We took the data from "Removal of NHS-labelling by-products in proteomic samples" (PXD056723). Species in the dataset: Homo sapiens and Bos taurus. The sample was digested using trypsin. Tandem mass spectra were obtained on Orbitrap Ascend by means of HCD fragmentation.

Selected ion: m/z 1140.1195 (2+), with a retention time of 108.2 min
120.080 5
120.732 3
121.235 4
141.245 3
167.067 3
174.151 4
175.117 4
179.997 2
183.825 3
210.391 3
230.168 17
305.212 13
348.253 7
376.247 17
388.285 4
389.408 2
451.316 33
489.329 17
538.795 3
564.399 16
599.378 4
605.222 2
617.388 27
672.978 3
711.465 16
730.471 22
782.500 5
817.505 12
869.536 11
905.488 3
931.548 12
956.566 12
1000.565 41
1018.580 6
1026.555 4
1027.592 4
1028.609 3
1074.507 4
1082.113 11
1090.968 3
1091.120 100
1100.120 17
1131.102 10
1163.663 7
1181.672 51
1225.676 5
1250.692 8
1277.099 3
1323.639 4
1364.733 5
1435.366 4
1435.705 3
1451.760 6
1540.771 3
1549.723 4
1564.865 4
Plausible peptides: {"[TMTpro]-ALQLSNS[Phospho]PGASSAFLK[TMTpro]": "99%"}
PTMs: a TMTpro tag on the N-terminus, phosphorylation on S7 and a TMTpro tag on K16
Chemical formula: C86[13C]14H166N21[15N]4O32P
Theoretical neutral mass: 2278.2219 Da
Mass error: +1.1 ppm
Bonds covered: 14 of 15
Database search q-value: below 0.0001
Taxon: Homo sapiens
Neutral mass: 2278.224 Da
Order not shown by the fragments: P8-G9
Annotated peaks: imm(F) at 120.080, intact tag at 305.212, a1 at 348.253, b1 at 376.247, y1 at 451.316, b2 at 489.329, y2 at 564.399, b3-H2O at 599.378, b3 at 617.388, y3 at 711.465, b4 at 730.471, y4 at 782.500, b5 at 817.505, y5 at 869.536, b6 at 931.548, y6 at 956.566, b7-H3PO4 at 1000.565, y7 at 1027.592, p-H3PO4 2+ at 1091.120, p-H2O 2+ at 1131.102, y9-H2O at 1163.663, y9 at 1181.672, b10-H3PO4 at 1225.676, y10-H3PO4 at 1250.692, b10 at 1323.639, y11-H3PO4 at 1364.733, y12-H3PO4 at 1451.760, y13-H3PO4 at 1564.865